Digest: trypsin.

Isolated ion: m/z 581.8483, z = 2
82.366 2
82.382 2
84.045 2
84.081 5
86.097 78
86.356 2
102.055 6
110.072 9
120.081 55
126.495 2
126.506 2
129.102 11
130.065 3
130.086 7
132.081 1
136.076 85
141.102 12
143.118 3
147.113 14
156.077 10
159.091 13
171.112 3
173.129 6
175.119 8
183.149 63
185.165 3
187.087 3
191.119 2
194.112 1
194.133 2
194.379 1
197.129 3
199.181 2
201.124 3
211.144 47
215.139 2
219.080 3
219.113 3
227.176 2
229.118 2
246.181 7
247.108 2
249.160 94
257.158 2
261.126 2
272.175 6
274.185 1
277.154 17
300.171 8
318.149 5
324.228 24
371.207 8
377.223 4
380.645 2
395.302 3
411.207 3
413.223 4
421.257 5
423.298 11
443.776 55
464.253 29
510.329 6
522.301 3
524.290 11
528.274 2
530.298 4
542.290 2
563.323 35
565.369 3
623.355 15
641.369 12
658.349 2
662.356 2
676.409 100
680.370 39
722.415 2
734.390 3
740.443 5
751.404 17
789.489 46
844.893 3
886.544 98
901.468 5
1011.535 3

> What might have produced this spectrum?
1) LYPLLVSMVK (prob. 0.99)

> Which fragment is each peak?
K-17 immonium 84.081; L/I immonium 86.097; y1-18 129.102; y1-17 130.086; Y immonium 136.076; y1 147.113; int. PL-28 183.149; int. LL-28 199.181; int. PL 211.144; int. SM 219.080; int. LL 227.176; y2 246.181; a2 249.160; int. YP 261.126; b2 277.154; int. VSM 318.149; int. PLL 324.228; y3 377.223; int. PLLV 423.298; y8^2 443.776; y4 464.253; int. PLLVS 510.329; y5 563.323; int. PLLVSM 641.369; y6 676.409; y7 789.489; y8 886.544
Likely co-fragmented peptide: LWAVTSGEFAGTTFVR/3 at m/z 581.30, with y1 175.119; y2 274.185; b2 300.171; b3 371.207; y3 421.257; y4 522.301; y5 623.355; y6 680.370